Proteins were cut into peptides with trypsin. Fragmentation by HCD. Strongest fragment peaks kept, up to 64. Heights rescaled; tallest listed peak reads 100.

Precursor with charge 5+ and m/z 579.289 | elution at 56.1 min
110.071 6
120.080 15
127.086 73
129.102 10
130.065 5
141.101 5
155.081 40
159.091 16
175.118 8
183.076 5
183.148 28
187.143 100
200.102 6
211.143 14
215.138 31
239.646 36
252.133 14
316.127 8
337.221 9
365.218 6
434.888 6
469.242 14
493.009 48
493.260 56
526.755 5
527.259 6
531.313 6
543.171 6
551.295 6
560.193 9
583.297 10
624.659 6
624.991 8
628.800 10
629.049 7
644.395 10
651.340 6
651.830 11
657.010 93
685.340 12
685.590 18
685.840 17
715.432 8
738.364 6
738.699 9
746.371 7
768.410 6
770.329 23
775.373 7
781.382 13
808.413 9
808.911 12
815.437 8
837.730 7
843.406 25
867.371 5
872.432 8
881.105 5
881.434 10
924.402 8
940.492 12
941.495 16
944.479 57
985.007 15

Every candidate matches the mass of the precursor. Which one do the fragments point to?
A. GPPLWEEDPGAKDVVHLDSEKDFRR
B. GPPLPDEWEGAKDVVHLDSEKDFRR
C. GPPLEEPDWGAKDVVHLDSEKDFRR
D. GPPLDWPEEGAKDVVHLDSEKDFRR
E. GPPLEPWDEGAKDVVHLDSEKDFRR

Option: A; peptide: GPPLWEEDPGAKDVVHLDSEKDFRR. b and y ions matched: 20 for A, 15 for B, 15 for C, 15 for D and 15 for E.

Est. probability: 99%
Annotation: 110.07 imm(H) | 120.08 imm(F) | 127.09 a2+ | 155.08 b2+ | 159.09 imm(W) | 175.12 y1+ | 183.15 internal PL-CO | 211.14 internal PL | 239.65 y3++ | 252.13 b3+ | 316.13 internal WE | 337.22 a4+ | 365.22 b4+ | 434.89 y10+++ | 469.24 y7++ | 526.76 y8++ | 527.26 y8++ isotope | 551.30 b5+ | 560.19 internal WEED | 583.30 y9++ | 624.66 y16+++ | 624.99 y16+++ isotope | 651.83 y10++ | 657.01 y17+++ | 738.36 y19+++ | 738.70 y19+++ isotope | 770.33 internal PLWEED | 781.38 y20+++ | 808.41 y13++ | 808.91 y13++ isotope | 843.41 y21+++ | 881.11 y22+++ | 881.43 y22+++ isotope | 924.40 b8+ | 985.01 y17++